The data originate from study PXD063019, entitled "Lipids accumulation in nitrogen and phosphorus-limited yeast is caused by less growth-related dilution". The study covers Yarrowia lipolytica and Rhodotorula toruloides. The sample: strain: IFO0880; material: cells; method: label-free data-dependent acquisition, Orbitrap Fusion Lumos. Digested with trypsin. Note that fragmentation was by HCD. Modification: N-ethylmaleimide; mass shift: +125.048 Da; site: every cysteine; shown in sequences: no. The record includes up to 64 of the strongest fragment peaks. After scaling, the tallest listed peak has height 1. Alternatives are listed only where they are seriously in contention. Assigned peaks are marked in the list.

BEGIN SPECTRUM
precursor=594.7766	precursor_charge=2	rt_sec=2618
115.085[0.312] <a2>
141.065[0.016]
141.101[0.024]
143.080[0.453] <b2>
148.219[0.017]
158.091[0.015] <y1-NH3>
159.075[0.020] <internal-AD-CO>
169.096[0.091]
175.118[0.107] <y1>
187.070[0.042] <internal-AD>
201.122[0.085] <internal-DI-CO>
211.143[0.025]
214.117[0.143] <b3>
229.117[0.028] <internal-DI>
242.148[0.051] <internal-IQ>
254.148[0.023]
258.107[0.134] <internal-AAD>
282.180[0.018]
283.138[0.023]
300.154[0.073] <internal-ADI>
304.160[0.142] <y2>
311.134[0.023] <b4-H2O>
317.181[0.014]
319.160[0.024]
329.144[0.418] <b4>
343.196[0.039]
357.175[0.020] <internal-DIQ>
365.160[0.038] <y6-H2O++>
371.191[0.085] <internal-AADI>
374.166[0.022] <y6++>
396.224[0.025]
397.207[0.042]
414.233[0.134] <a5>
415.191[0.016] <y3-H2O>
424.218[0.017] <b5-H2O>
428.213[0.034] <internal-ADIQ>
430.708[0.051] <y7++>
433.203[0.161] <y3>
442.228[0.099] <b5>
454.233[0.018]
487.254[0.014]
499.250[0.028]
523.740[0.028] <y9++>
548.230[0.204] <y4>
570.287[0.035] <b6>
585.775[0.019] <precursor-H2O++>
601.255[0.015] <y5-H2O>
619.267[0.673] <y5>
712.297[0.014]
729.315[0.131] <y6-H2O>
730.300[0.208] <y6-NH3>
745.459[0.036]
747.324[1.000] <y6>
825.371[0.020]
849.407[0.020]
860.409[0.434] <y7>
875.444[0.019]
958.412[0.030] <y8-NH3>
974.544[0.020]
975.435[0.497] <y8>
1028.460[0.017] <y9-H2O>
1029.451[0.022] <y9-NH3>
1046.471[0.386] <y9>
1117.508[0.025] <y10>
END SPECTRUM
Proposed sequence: AAADIQADEER, confident, 99%
Elemental formula: C47H77N15O21
Error: -2.7 ppm
Bond coverage: 10 of 10
Measured neutral mass: 1187.539 Da
Termini: one end was not made by the enzyme
Stretches of unproven order: none